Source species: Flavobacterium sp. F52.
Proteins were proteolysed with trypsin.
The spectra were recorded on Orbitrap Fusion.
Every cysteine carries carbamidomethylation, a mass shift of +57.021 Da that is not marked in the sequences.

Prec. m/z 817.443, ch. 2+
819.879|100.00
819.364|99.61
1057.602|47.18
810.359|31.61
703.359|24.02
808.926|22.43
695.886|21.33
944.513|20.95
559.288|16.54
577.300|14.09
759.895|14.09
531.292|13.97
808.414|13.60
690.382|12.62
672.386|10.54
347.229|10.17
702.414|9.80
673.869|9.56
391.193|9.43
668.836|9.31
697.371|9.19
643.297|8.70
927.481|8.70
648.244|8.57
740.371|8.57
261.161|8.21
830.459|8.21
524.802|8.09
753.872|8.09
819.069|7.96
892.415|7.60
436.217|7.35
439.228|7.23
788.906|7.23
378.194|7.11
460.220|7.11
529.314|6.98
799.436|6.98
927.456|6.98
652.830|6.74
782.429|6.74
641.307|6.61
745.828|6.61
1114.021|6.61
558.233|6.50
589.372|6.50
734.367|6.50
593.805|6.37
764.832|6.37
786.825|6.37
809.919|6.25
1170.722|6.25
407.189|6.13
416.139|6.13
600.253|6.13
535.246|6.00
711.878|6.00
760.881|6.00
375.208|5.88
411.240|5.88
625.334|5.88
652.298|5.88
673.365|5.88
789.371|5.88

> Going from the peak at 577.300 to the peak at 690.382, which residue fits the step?
The observed gap, 113.082, agrees with the residue mass of leucine or isoleucine (L/I), 113.084.

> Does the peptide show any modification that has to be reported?
No modification to report.

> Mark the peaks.
y3 at 347.229; y6 at 702.414; y8 at 944.513; y9 at 1057.602; y12++ at 695.886; b4 at 407.189; b6 at 577.300; b7 at 690.382; y8-NH3 at 927.481; b6-H2O at 559.288; precursor-NH3++ at 808.926

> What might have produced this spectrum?
GSVYGILNQNQLVTK (prob. 99%)

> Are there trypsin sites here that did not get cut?
It has none.

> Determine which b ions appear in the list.
b4, b6 and b7.

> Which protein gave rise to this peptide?
Amidohydrolase (NU08_3613, A0A444VUU8, Flavobacterium anhuiense), residues 402 to 416.